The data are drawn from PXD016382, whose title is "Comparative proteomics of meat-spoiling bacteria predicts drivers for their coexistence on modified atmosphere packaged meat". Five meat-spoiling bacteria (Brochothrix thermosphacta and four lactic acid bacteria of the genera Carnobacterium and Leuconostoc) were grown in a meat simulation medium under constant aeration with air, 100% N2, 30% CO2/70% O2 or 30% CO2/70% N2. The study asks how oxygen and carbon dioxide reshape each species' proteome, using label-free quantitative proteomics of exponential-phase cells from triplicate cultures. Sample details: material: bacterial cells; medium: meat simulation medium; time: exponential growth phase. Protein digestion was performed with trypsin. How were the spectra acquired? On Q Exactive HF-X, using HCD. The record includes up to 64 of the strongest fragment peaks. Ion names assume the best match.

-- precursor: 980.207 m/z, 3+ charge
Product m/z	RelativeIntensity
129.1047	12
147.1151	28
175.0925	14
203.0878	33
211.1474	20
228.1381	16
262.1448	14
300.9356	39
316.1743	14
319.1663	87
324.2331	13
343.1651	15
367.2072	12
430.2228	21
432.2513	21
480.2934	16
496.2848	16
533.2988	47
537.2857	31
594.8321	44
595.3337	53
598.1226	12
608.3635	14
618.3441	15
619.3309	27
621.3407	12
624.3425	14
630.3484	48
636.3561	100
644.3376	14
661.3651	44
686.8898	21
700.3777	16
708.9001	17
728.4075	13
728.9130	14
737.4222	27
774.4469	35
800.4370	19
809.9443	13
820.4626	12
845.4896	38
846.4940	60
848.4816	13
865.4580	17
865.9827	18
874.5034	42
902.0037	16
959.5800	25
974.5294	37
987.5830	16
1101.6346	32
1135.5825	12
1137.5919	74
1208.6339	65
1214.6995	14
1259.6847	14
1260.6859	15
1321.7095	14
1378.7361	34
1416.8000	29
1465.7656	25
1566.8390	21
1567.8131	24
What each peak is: 147.1151: y1 +K | 262.1448: y2 +D | 319.1663: y3 +G | 432.2513: y4 +I | 533.2988: y5 +T | 774.4469: y7 +LQ | 845.4896: y8 +A | 974.5294: y9 +E | 1137.5919: y10 +Y | 1208.6339: y11 +A | 1321.7095: y12 +L | 661.3651: y12^2+ | 1378.7361: y13 +G | 1465.7656: y14 +S | 1566.8390: y15 +T | 537.2857: b5 | 636.3561: b6 +V | 367.2072: b7^2+ +P | 846.4940: b8 +I | 959.5800: b9 +I | 480.2934: b9^2+ | 594.8321: b12^2+ +GDG | 1259.6847: b13 +A | 630.3484: b13^2+ | 686.8898: b14^2+ +L | 737.4222: b15^2+ +T | 865.9827: b18^2+ +SGL | 129.1047: y1-18 | 644.3376: y6-17 | 618.3441: b6-18 | 619.3309: b6-17 | 621.3407: b13-18^2+ | 728.4075: b15-18^2+ | 728.9130: b15-17^2+ | 800.4370: b17-18^2+ | 608.3635: a6 | 211.1474: internal-PI | 324.2331: internal-PII | 343.1651: internal-IGDG | 496.2848: internal-PIIGD | 595.3337: b12^2+ isotope | 1260.6859: b13 isotope
Possible peptides:
* QSHAIVPIIGDGALTSGLAYEALQTIGDK (99%)
Formula: C130H212N34O43 | Calculated monoisotopic mass: 2937.5448 Da | Matched intensity: 74% | Bond coverage: 21 of 28 | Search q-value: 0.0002 | Organism: Brochothrix thermosphacta | Measured neutral mass: 2937.599 Da | Order taken from the database: Q1-I5, G10-G12, L23-Q24